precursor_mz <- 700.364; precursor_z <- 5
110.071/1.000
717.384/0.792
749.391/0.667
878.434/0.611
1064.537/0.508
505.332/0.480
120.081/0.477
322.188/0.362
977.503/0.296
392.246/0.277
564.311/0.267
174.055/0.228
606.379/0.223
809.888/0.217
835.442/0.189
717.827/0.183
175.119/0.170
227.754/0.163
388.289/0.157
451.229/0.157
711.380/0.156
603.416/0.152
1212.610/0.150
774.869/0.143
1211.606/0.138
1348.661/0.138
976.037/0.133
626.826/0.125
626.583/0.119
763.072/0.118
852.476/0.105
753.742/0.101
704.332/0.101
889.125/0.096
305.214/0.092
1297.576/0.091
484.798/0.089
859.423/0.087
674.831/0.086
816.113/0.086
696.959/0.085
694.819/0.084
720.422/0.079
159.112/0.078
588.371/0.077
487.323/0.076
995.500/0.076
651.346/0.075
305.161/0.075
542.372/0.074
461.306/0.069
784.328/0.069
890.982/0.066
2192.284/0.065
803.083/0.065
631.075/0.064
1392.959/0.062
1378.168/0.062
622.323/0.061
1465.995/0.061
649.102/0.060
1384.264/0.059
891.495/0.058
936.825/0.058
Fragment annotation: y1 (175.119) | y2 (322.188) | y3 (451.229) | y4 (564.311) | y6 (749.391) | y7 (878.434) | y8 (977.503) | y9 (1064.537) | y10 (1211.606) | y11 (1348.661) | y11++ (674.831) | y12++ (890.982) | y14++ (976.037) | b1 (392.246) | b2 (505.332) | b3 (606.379) | b4 (720.422) | b5 (835.442) | b8 (1297.576) | b9++ (717.827) | b11++ (809.888) | b12++ (859.423) | b13+++ (717.384) | b14+++ (763.072) | y2-NH3 (305.161) | b2-H2O (487.323) | b3-H2O (588.371) | p-NH3^5 (696.959) | internal AVK(tmtpro) (603.416) | imm(H) (110.071) | imm(F) (120.081) | tag ion (305.214) | y10 iso1 (1212.610)
Ranked matches: {"(tmtpro)-SLTNDW(diox)EDHLAVK(tmtpro)HFSVEGQLEFR": 0.85}
Share of listed intensity explained: 75%
Backbone bonds with an ion: 20 of 23
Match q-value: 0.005
Order taken from the database: W6-D8, G19-Q20

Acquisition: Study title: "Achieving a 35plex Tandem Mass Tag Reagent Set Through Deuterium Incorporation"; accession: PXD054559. Species: Homo sapiens. Cell lysis in 8 M urea/EPPS, reduction (TCEP), alkylation (iodoacetamide), chloroform-methanol precipitation, Lys-C/trypsin digestion, TMTpro/TMTproD labelling with bridge channel, pooling, Sep-Pak desalting; Orbitrap Exploris 480 / Eclipse LC-MS/MS. Sample details: material: cells. The peptides result from digestion with trypsin. Precursor fragmentation: HCD.